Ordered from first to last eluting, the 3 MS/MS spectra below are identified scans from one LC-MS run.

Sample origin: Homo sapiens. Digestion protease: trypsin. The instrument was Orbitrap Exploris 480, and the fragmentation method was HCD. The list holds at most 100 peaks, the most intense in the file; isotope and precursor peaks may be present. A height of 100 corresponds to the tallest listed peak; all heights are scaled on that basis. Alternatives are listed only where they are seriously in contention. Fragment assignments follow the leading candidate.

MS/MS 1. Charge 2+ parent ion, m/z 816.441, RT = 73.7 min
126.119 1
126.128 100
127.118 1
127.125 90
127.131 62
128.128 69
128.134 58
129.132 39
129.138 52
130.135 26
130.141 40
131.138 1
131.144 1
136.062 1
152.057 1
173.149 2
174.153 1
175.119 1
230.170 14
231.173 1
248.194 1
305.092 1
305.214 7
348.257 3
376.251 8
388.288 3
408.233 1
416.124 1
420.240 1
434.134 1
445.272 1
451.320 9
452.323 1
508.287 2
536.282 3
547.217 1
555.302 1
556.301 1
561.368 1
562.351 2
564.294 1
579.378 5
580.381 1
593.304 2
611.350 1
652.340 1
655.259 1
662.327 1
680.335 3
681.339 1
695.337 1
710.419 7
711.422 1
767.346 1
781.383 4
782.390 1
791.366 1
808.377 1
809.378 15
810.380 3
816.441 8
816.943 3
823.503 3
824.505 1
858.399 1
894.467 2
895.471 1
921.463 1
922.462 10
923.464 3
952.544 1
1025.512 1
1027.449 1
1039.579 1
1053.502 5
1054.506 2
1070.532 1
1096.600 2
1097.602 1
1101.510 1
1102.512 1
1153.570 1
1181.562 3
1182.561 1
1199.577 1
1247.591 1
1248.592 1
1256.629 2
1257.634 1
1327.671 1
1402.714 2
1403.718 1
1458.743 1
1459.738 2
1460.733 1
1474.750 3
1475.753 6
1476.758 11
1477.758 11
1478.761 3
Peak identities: 126.119 tag reporter; 126.128 tag reporter; 127.118 tag reporter; 127.125 tag reporter; 127.131 tag reporter; 128.128 tag reporter; 128.134 tag reporter; 129.132 tag reporter; 129.138 tag reporter; 130.135 tag reporter; 130.141 tag reporter; 131.138 tag reporter; 131.144 tag reporter; 305.092 C(+57.02)GS internal; 305.214 cleaved tag; 348.257 a1; 376.251 b1; 434.134 C(+57.02)GSE internal; 451.320 y1; 452.323 y1+i; 508.287 a2; 536.282 b2; 561.368 y2-H2O; 562.351 y2-NH3; 579.378 y2; 580.381 y2+i; 593.304 b3; 652.340 a4; 662.327 b4-H2O; 680.335 b4; 681.339 b4+i; 710.419 y3; 711.422 y3+i; 781.383 a5; 782.390 a5+i; 791.366 b5-H2O; 809.378 b5; 810.380 b5+i; 816.441 precursor(2+); 816.943 precursor(2+)+i; 823.503 y4; 824.505 y4+i; 894.467 a6; 895.471 a6+i; 922.462 b6; 923.464 b6+i; 952.544 y5; 1025.512 a7; 1039.579 y6; 1053.502 b7; 1054.506 b7+i; 1096.600 y7; 1097.602 y7+i; 1153.570 a8; 1181.562 b8; 1182.561 b8+i; 1256.629 y8; 1257.634 y8+i
Best hit: (+304.21)-AC(+57.02)GSEIMQK(+304.21) (0.99)
PTMs: a TMTpro tag on the N-terminus, carbamidomethylation on C2 and a TMTpro tag on K9 | Cleavages seen: 8 of 8 | Taxon: Homo sapiens

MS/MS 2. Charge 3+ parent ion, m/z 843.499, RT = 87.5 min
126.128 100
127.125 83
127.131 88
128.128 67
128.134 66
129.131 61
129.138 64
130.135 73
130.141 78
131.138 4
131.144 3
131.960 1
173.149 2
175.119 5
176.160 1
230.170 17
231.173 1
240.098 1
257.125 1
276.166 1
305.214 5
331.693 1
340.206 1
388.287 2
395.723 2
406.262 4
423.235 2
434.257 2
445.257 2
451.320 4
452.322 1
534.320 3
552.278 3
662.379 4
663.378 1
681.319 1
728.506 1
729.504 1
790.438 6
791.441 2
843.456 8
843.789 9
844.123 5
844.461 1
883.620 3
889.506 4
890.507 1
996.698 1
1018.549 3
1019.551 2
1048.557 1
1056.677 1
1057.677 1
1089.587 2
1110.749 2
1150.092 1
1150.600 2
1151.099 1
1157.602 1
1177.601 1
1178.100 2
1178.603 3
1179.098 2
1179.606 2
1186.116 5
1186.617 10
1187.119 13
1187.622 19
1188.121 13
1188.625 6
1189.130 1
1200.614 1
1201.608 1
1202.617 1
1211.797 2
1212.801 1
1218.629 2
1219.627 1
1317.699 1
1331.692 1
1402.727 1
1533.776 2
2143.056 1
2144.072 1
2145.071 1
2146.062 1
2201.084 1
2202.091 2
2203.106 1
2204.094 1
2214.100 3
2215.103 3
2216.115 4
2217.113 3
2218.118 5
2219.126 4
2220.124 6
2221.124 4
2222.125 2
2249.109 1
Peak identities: 126.128 tag reporter; 127.125 tag reporter; 127.131 tag reporter; 128.128 tag reporter; 128.134 tag reporter; 129.131 tag reporter; 129.138 tag reporter; 130.135 tag reporter; 130.141 tag reporter; 131.138 tag reporter; 131.144 tag reporter; 305.214 cleaved tag; 406.262 b1; 451.320 y1; 452.322 y1+i; 534.320 b2; 662.379 b3; 663.378 b3+i; 790.438 b4; 791.441 b4+i; 883.620 y2; 889.506 b5; 890.507 b5+i; 996.698 y3; 1018.549 b6; 1019.551 b6+i; 1089.587 b7; 1110.749 y4; 1200.614 b8-H2O; 1201.608 b8-H2O+i; 1202.617 b8-H2O+2i; 1211.797 y5; 1212.801 y5+i; 1218.629 b8; 1219.627 b8+i; 1317.699 b9
Best hit: (+304.21)-TQQQVEAEVTNIK(+304.21)K(+304.21) (0.99)
PTMs: a TMTpro tag on the N-terminus, a TMTpro tag on K13 and a TMTpro tag on K14 | Cleavages seen: 13 of 13 | Taxon: Homo sapiens
Probable co-eluting peptide: (+304.21)-EK(+304.21)EMASMK(+304.21)EEFTR, charge 3, m/z 843.46; its peaks: 175.119 y1; 276.166 y2; 423.235 y3; 552.278 y4; 681.319 y5; 1331.692 y8; 1402.727 y9; 1533.776 y10

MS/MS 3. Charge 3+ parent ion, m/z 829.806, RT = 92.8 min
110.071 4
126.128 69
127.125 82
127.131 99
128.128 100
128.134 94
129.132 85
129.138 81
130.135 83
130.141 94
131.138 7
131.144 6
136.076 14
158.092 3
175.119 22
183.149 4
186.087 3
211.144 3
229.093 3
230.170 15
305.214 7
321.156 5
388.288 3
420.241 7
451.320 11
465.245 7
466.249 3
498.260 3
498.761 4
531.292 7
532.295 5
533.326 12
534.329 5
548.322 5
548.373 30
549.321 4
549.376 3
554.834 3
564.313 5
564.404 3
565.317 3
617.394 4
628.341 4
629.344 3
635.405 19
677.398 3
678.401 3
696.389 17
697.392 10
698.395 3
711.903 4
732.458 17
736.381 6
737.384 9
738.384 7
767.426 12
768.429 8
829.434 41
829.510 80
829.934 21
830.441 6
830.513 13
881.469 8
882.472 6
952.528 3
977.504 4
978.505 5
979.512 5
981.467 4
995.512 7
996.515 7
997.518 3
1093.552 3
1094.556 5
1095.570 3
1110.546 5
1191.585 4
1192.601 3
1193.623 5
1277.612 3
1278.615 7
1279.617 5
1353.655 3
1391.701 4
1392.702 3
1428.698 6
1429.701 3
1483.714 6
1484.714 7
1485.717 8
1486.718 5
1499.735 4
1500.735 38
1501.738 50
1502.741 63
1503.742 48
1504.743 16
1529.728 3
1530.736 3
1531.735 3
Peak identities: 126.128 tag reporter; 127.125 tag reporter; 127.131 tag reporter; 128.128 tag reporter; 128.134 tag reporter; 129.132 tag reporter; 129.138 tag reporter; 130.135 tag reporter; 130.141 tag reporter; 131.138 tag reporter; 131.144 tag reporter; 305.214 cleaved tag; 451.320 y1; 554.834 b4(2+); 564.404 y2; 711.903 b6(2+); 952.528 y6
Best hit: (+304.21)-EK(+304.21)NQWQLSADDLK(+304.21) (0.90)
PTMs: a TMTpro tag on the N-terminus, a TMTpro tag on K2 and a TMTpro tag on K13 | Cleavages seen: 5 of 12 | Taxon: Homo sapiens
Probable co-eluting peptide: (+304.21)-C(+57.02)VLNEGMPIYR, charge 2, m/z 828.43; its peaks: 175.119 y1; 548.322 y4; 564.313 b2; 677.398 b3; 736.381 y6; 977.504 b6